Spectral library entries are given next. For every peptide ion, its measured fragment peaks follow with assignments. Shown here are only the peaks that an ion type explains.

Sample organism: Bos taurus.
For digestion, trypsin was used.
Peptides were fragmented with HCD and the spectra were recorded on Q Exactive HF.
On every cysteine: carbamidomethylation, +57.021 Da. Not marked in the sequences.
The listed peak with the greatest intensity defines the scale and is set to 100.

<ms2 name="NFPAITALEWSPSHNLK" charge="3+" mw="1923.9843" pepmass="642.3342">
<peak_mz>141.102 147.113 159.092 169.098 234.124 262.118 282.180 286.176 374.240 383.229 454.264 511.298 567.349 695.383 782.418 832.441 968.495 1097.541 1382.705</peak_mz>
<relInt>14 11 29 37 100 17 15 7 8 8 15 8 10 42 25 9 21 20 9</relInt>
<assignment>"internal-PA-CO" "y1" "immonium W" "internal-PA" "a2" "b2" "internal-PAI" "internal-AIT" "y3" "internal-PAIT" "internal-PAITA" "y4" "internal-PAITAL" "y6" "y7" "y15++" "y8" "y9" "y12"</assignment>
</ms2>
Chance of being right: 0.99

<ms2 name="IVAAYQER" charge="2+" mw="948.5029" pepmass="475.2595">
<peak_mz>158.092 175.119 185.165 213.160 304.161 595.279 666.318 737.359 836.411</peak_mz>
<relInt>13 56 86 25 22 13 18 100 29</relInt>
<assignment>"y1-NH3" "y1" "a2" "b2" "y2" "y4" "y5" "y6" "y7"</assignment>
</ms2>
Chance of being right: 0.99

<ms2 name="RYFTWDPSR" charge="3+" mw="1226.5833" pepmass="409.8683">
<peak_mz>159.091 175.119 180.105 262.151 320.171 341.190 359.204 467.239 474.228 540.296 550.280 568.289</peak_mz>
<relInt>59 40 9 16 10 7 100 15 13 12 16 23</relInt>
<assignment>"immonium W" "y1" "y3++" "y2" "b2" "y3-H2O" "y3" "b3" "y4" "a4" "b4-H2O" "b4"</assignment>
</ms2>
Chance of being right: 0.99

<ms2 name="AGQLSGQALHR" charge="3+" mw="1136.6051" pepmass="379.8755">
<peak_mz>156.592 158.092 175.119 257.124 312.178 425.262 496.302 681.380 768.411</peak_mz>
<relInt>9 13 100 12 53 14 23 10 20</relInt>
<assignment>"y2++" "y1-NH3" "y1" "b3" "y2" "y3" "y4" "y6" "y7"</assignment>
</ms2>
Chance of being right: 0.99

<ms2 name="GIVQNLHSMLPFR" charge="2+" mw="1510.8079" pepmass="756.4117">
<peak_mz>143.118 171.113 175.119 419.242 532.322 887.454 1000.537</peak_mz>
<relInt>43 60 74 66 42 100 48</relInt>
<assignment>"a2" "b2" "y1" "y3" "y4" "y7" "y8"</assignment>
</ms2>
Chance of being right: 0.99